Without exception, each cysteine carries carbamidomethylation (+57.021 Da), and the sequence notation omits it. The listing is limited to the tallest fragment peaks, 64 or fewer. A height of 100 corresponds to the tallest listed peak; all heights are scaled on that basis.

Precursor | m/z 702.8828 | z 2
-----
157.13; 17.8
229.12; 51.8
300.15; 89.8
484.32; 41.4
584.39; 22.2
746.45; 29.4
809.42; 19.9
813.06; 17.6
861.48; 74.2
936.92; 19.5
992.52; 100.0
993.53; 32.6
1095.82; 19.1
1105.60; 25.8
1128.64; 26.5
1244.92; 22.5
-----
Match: LDALMDYVPVIR
Confidence: very strong
Close rivals: nothing close
Mods: none; Elemental formula: C64H105N15O18S; Monoisotopic mass: 1403.7483 Da; Precursor error: +2.0 ppm; Backbone bonds with an ion: 6 of 11; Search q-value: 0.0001; Protein: protein-serine/threonine phosphatase (CELE_W04A8.1, A0A8S4Q990); Location: 247-258
Annotation: {"b(2)": 229.12, "b(3)": 300.15, "y(4)": 484.32, "y(6)": 746.45, "y(7)": 861.48, "y(8)": 992.52, "y(9)": 1105.60}

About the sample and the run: The sample comes from Caenorhabditis elegans. Conditions of this sample: material: embryos; treatment: heat stress (26 °C); extract: GFP-Trap immunoprecipitation. Digestion enzyme: trypsin. Precursors were fragmented using HCD; instrument: Orbitrap Exploris 480.